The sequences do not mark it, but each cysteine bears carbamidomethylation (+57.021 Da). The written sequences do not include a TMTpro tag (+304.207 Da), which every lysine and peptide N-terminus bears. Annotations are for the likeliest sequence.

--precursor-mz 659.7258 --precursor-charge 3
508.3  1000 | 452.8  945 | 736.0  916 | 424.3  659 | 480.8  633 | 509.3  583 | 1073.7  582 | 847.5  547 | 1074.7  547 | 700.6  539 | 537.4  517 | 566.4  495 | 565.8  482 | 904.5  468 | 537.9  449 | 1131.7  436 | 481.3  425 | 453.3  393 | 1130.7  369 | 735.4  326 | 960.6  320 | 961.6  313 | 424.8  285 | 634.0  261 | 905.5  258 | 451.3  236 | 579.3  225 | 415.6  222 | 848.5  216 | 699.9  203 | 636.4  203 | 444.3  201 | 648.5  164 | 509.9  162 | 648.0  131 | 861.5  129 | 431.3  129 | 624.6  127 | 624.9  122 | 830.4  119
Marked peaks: 451.3 y_1 +K, 508.3 y_2 +G, 579.3 y_3 +A, 636.4 y_4 +G, 847.5 y_6 +PN, 424.3 y_6(2+), 904.5 y_7 +G, 452.8 y_7(2+), 861.5 b_6, 431.3 b_6(2+), 960.6 b_7 +V, 480.8 b_7(2+), 1073.7 b_8 +L, 537.4 b_8(2+), 1130.7 b_9 +G, 565.8 b_9(2+), 699.9 b_12(2+) +PNG, 735.4 b_13(2+) +A, 830.4 y_6-NH3, 848.5 y_6+i, 905.5 y_7+i
Suggested sequence: EGTVLGVLGPNGAGK, fairly high, 90%
PTMs: only the fixed ones | Elemental formula: C75[13C]14H151N19[15N]4O26 | Monoisotopic mass: 1976.1552 Da | Error: +0.2 ppm | Cleavages seen: 8 of 14 | Observed mass: 1976.156 Da | Residues whose order the peaks leave open: E1-G6, P10-N11

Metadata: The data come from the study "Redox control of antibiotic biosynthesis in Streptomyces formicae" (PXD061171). The sample material stems from Streptomyces formicae. The sample: material: whole-cell biomass; medium: SFM agar; time: 5 days growth. Enzyme: trypsin. Acquisition details: instrument Orbitrap Eclipse, fragmentation CID. Fragment tolerance: 0.5 m/z.